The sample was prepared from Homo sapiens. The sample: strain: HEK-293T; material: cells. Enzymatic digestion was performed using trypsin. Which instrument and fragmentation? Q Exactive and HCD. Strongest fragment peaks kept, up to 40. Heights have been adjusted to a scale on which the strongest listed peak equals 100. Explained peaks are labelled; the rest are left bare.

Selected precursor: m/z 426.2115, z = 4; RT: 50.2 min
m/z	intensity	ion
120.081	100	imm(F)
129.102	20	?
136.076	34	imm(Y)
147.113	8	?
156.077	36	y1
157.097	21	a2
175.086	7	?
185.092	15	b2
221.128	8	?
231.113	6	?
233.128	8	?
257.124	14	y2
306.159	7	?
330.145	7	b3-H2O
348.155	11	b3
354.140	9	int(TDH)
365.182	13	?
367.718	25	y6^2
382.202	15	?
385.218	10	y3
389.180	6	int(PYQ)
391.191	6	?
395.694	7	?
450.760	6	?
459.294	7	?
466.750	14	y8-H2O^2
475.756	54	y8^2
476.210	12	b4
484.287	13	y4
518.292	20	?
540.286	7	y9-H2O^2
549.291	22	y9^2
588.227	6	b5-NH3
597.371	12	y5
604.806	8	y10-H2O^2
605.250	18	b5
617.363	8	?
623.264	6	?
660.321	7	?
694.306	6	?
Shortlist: {"SPYQEFTDHLVKTH": "99%"}
PTMs: none | Formula: C77H112N20O24 | Calculated monoisotopic mass: 1700.8158 Da | Error: +0.6 ppm | Bond coverage: 11 of 13 | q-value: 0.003 | Source protein: Small ribosomal subunit protein uS5 (RPS2, P15880) | Species: Homo sapiens | Observed mass: 1700.817 Da | Termini: one end was not made by the enzyme | Order not shown by the fragments: S1-P2, T7-D8